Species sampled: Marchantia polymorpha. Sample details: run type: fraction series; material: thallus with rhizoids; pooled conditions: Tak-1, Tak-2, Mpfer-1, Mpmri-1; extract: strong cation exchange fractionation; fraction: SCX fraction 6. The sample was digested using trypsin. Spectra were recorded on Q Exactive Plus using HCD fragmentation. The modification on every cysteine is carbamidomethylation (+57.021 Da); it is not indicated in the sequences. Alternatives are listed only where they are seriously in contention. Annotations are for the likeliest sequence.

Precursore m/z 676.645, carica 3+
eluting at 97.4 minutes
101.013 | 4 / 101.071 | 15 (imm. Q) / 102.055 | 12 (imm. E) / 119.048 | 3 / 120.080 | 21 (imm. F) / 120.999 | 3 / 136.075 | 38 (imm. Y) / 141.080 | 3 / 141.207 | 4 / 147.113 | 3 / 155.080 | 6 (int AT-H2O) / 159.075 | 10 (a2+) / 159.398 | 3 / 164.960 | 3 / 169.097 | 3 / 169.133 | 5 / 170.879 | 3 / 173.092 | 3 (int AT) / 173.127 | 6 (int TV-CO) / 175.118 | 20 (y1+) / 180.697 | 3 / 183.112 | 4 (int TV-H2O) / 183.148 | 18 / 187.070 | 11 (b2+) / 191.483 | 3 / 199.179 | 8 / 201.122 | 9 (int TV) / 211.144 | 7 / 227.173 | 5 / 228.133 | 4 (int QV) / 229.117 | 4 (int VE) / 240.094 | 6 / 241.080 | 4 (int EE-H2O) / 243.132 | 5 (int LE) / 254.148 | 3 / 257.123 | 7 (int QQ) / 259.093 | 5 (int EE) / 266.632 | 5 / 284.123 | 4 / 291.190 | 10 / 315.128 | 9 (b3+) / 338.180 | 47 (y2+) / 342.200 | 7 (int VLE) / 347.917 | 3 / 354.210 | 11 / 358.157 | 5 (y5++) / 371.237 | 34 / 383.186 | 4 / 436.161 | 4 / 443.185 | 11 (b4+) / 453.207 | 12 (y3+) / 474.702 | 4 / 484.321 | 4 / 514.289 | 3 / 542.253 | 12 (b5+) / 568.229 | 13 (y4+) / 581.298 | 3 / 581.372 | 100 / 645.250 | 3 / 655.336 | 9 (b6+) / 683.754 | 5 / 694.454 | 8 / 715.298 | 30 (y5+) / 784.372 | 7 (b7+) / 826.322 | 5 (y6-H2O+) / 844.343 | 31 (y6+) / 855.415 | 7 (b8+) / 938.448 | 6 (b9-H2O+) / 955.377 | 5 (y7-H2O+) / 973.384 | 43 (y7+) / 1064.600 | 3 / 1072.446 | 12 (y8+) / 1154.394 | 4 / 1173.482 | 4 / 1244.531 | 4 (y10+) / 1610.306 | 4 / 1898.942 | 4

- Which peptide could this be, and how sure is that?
  DAQQVLEATVEEFDDYR 99%

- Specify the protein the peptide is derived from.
  Mediator of RNA polymerase II transcription subunit 4 (MED4, A0A176WT19), residues 136 to 152.

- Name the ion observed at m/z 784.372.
  The annotation at m/z 784.372 is b7+, which stands for the first 7 residues (DAQQVLE), charge 1+.

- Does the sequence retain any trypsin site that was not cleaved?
  No missed cleavages.